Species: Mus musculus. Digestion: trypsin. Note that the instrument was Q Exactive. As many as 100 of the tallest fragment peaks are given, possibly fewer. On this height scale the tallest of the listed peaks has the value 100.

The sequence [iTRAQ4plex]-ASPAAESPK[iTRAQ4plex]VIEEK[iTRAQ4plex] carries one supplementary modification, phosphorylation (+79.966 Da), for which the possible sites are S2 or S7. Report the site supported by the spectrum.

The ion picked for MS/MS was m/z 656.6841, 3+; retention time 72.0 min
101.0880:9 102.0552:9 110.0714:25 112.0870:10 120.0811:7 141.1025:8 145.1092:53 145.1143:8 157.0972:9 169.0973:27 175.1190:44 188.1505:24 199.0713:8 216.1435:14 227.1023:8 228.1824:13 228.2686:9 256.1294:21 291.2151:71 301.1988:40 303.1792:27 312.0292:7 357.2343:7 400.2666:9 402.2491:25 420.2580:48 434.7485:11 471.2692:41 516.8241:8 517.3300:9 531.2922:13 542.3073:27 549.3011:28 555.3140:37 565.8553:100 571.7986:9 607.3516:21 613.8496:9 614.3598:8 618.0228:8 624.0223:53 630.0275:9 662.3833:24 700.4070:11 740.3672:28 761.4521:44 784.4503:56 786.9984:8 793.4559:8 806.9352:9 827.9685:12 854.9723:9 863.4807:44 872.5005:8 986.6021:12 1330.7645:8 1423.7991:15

With the modification at S7, the peptide reads [iTRAQ4plex]-ASPAAES[Phospho]PK[iTRAQ4plex]VIEEK[iTRAQ4plex]. Fits S7, not S2: b2 at 303.1792, b4 at 471.2692 and b5 at 542.3073.

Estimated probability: 0.99
Labelled peaks: 565.8553 is y7 2+; 291.2151 is y1; 784.4503 is y12-H3PO4 2+; 624.0223 is precursor-H3PO4 3+; 145.1092 is tag ion; 420.2580 is y2; 761.4521 is y5; 471.2692 is b4; 555.3140 is b9-H3PO4 2+; 549.3011 is y3; 740.3672 is b7-H3PO4; 169.0973 is internal-PA; 303.1792 is b2; 542.3073 is b5; 402.2491 is y2-H2O; 188.1505 is a1; 662.3833 is y4; 256.1294 is internal-SPA; 216.1435 is b1; 531.2922 is y3-H2O; 827.9685 is y13-H3PO4 2+; 700.4070 is y10-H3PO4 2+; 102.0552 is imm E; 517.3300 is y6 2+; 141.1025 is internal-PA-CO